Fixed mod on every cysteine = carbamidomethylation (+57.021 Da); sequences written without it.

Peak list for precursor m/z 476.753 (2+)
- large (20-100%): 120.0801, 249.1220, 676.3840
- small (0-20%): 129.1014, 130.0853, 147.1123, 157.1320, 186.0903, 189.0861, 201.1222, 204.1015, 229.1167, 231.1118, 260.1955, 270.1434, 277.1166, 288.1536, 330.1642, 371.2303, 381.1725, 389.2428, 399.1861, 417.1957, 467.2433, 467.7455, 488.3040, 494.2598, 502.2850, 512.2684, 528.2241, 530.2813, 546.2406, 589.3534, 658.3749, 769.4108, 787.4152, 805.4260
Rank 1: FESTVELK (very high, 99%)
Formula: C43H69N9O15
Intensity explained: 91%
Marked peaks: 147.11 (y1), 260.20 (y2), 488.30 (y4), 589.35 (y5), 676.38 (y6), 805.43 (y7), 277.12 (b2), 129.10 (y1-H2O), 130.09 (y1-NH3), 371.23 (y3-H2O), 658.37 (y6-H2O), 787.42 (y7-H2O), 249.12 (a2), 467.75 (precursor-H2O²⁺), 189.09 (internal-ST), 201.12 (internal-TV), 229.12 (internal-VE), 270.14 (internal-STV-H2O), 288.15 (internal-STV), 330.16 (internal-TVE), 417.20 (internal-ESTV), 120.08 (Imm-F)

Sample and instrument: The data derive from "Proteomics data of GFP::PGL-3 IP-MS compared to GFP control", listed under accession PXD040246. This one is from Caenorhabditis elegans. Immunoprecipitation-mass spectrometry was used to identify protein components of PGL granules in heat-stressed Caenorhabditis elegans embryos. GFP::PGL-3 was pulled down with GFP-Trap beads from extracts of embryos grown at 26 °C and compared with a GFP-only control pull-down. The sample: material: embryos; treatment: heat stress (26 °C); extract: GFP-Trap immunoprecipitation. The enzyme used for digestion was trypsin. Fragmentation: HCD; instrument: Orbitrap Exploris 480.